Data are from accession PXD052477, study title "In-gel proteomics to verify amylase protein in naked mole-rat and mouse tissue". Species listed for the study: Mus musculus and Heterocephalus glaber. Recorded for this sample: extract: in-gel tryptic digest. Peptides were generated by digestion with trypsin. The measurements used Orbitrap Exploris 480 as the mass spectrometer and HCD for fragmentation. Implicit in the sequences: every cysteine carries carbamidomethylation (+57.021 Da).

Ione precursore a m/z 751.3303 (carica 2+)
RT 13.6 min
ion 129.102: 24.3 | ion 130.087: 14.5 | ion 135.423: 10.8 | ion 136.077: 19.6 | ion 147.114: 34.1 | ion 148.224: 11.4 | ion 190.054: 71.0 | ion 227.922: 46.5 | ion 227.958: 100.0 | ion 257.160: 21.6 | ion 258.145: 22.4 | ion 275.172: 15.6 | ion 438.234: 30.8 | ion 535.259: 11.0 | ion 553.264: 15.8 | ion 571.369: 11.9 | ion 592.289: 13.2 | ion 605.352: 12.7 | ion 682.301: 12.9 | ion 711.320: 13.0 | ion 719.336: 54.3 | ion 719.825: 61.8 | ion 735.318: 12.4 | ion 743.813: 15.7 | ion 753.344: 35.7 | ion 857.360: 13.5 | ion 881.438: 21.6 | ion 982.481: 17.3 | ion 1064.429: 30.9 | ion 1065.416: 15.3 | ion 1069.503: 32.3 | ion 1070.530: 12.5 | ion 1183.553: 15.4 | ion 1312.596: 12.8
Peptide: [Acetyl]-M[Oxidation]ENSTKAEDYQK [99%]
Modified residues: acetylation on the N-terminus and oxidation on M1; Chemical formula: C61H96N16O26S; Precursor error: +3.9 ppm; Source protein: Melanocortin receptor 5 (Rnmt, A0AAX6TJA2); Protein positions: 1-12; Precursor neutral mass: 1500.646 Da; Order not fixed by the main ion series: none
What each peak is: 190.05 -> b1, 753.34 -> y6, 147.11 -> y1, 1069.50 -> y9, 1064.43 -> b9, 438.23 -> y3, 129.10 -> y1-H2O, 258.15 -> y2-NH3, 881.44 -> y7, 257.16 -> y2-H2O, 136.08 -> Y immonium, 982.48 -> y8, 553.26 -> y4, 275.17 -> y2, 1183.55 -> y10, 130.09 -> y1-NH3, 592.29 -> y10^2+, 682.30 -> y5, 1312.60 -> y11, 735.32 -> y6-H2O, 535.26 -> y9^2+